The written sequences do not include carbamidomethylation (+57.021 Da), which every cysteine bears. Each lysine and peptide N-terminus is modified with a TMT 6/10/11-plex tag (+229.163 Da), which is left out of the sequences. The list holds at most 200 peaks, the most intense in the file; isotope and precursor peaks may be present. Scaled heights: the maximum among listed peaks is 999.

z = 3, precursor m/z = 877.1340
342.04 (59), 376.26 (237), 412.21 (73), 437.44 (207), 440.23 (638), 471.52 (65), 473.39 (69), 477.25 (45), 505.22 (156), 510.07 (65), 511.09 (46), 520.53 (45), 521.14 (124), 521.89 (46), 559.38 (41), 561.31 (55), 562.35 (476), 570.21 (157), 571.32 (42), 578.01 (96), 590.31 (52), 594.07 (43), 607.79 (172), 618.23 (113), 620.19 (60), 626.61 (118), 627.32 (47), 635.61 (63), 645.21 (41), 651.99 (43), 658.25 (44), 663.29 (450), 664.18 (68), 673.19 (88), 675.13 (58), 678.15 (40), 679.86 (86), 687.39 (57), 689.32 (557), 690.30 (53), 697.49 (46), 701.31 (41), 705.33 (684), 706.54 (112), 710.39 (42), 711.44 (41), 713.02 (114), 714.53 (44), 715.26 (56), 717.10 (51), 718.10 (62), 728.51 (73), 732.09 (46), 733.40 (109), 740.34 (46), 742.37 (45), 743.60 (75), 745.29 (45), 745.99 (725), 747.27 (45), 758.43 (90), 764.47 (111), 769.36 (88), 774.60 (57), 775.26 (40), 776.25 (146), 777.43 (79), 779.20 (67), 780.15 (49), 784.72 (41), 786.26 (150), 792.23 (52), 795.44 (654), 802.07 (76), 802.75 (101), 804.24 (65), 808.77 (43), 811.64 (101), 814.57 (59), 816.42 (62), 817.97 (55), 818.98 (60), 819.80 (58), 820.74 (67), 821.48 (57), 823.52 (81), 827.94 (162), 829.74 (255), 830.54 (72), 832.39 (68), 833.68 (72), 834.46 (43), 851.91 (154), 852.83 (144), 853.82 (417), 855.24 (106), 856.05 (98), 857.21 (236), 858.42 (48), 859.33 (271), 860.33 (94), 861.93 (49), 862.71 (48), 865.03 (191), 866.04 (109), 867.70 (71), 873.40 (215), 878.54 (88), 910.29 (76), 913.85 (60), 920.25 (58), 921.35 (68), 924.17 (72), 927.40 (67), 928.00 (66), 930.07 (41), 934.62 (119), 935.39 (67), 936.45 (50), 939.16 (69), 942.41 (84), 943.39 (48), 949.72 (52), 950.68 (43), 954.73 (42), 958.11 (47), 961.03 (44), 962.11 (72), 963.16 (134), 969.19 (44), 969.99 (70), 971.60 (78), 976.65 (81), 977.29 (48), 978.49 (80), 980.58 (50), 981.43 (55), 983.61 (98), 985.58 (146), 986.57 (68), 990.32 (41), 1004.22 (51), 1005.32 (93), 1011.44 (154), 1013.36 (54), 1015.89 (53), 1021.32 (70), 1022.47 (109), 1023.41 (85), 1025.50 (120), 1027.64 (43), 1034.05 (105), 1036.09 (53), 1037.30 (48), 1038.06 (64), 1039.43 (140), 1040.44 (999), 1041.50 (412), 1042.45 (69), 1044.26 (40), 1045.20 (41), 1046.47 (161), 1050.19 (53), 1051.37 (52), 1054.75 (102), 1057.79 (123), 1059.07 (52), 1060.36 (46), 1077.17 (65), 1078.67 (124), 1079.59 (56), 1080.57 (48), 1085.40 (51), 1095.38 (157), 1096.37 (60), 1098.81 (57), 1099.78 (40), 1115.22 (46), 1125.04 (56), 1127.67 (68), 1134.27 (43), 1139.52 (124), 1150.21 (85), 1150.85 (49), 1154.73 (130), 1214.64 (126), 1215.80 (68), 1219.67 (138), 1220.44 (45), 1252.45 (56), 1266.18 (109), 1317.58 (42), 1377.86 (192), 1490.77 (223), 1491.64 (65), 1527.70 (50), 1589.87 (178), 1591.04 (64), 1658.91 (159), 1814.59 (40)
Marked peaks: 376.26: y1 | 505.22: y2 | 562.35: y3 | 663.29: y4 | 776.25: y5 | 1040.44: y7 | 1139.52: y8 | 570.21: y8++ | 963.16: y15++ | 1095.38: y18++ | 440.23: b2 | 705.33: b5 | 1214.64: b10 | 607.79: b10++ | 689.32: b11++ | 1490.77: b12 | 745.99: b12++ | 1589.87: b13 | 795.44: b13++ | 758.43: y5-H2O | 942.41: y7-H3PO4 | 1022.47: y7-H2O | 1154.73: y9-H3PO4 | 578.01: y9-H3PO4++ | 985.58: b17-H3PO4++ | 1025.50: b17-H2O++ | 1078.67: b19-H3PO4++ | 437.44: y6++ or b7++ | 873.40: y6 or b7 | 1658.91: b14-H3PO4 or y13-H3PO4 | 664.18: y4 M+1 | 777.43: y5 M+1 | 943.39: y7-H3PO4 M+1 | 1023.41: y7-H2O M+1 | 1041.50: y7 M+1 | 1215.80: b10 M+1 | 1491.64: b12 M+1 | 1591.04: b13 M+1
Possible sequences:
1. PLPPAPAPDEYLVS[Phospho]PITGEK	0.98
Chemical formula: C113[13C]8H192N23[15N]2O37P | Bonds covered: 11 of 19 | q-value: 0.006 | Protein: Splicing factor 3A subunit 1 (SF3A1, Q15459) | Position in protein: 400-419 | Organism: Homo sapiens | Stretches of unproven order: P1-L2, P3-A5, P6-E10, S14-P15

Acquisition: Sample organism: Homo sapiens. Experimental condition: strain: HEK293T; material: cells; extract: phosphopeptide enrichment (Fe-NTA); fraction: 6. Proteins were proteolysed with trypsin. For these measurements the instrument was Orbitrap Fusion Lumos and fragmentation was done by CID. The fragment scans are low resolution (about ±0.5 m/z).